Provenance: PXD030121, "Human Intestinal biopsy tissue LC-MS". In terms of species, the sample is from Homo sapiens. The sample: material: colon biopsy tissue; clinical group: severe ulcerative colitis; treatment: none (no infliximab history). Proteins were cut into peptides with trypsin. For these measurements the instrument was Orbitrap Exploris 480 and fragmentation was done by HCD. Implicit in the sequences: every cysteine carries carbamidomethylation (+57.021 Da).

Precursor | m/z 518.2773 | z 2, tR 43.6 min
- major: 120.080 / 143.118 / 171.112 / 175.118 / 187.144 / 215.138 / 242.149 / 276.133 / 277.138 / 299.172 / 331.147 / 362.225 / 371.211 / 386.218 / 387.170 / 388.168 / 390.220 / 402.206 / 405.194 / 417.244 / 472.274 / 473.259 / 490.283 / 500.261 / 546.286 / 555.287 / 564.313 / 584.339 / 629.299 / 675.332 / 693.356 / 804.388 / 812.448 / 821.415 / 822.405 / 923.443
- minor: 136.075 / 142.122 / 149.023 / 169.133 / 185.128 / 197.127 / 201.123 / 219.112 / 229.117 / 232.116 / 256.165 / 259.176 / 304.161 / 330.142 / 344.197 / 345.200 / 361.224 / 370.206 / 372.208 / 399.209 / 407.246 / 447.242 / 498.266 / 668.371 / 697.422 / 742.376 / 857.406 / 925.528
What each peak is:
  175.118 y1 +R
  304.161 y2 +E
  417.244 y3 +L
  564.313 y4 +F
  693.356 y5 +E
  821.415 y6 +Q
  215.138 b2 +TL
  804.388 y6-NH3
  402.206 y6-H2O++
  197.127 b2-H2O
  187.144 a2
  120.080 imm F
Rank 1: TLQEFLER
Confidence in the match: 0.99
Modifications: none; Chemical formula: C46H74N12O15; Calculated monoisotopic mass: 1034.5397 Da; Precursor error: +0.4 ppm; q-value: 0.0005; Protein: SAM domain-containing protein SAMSN-1 (SAMSN1, Q9NSI8); Precursor neutral mass: 1034.540 Da